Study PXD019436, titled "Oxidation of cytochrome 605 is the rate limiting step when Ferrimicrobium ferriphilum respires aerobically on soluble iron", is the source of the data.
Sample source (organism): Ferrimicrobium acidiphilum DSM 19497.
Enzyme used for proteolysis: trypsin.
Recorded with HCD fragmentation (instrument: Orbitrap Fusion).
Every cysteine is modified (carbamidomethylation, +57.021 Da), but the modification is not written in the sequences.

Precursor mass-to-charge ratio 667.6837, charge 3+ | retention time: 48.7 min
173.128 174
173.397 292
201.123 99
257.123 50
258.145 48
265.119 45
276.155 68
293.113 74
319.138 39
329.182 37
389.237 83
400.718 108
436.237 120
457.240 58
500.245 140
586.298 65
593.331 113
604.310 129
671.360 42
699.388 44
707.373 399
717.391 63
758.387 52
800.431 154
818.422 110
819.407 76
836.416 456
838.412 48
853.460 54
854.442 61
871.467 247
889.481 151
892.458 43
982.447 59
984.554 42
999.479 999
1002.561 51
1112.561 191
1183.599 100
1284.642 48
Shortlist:
1) TVQQFLTAIYENGFIEK, probability 0.99
Modifications: none
Error: +1.9 ppm
Matched intensity: 82%
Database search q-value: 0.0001
Taxon: Ferrimicrobium acidiphilum
Precursor neutral mass: 2000.029 Da
Assignments: 276.155 is y2; 389.237 is y3; 593.331 is y5; 707.373 is y6; 836.416 is y7; 999.479 is y8; 500.245 is y8(2+); 1112.561 is y9; 1183.599 is y10; 1284.642 is y11; 201.123 is b2; 329.182 is b3; 457.240 is b4; 604.310 is b5; 717.391 is b6; 889.481 is b8; 1002.561 is b9; 258.145 is y2-H2O; 982.447 is y8-NH3; 892.458 is y15-NH3(2+); 586.298 is b5-H2O; 699.388 is b6-H2O; 800.431 is b7-H2O; 871.467 is b8-H2O; 984.554 is b9-H2O; 173.128 is a2; 257.123 is internal-QQ; 265.119 is internal-YE-CO; 293.113 is internal-YE; 319.138 is internal-NGF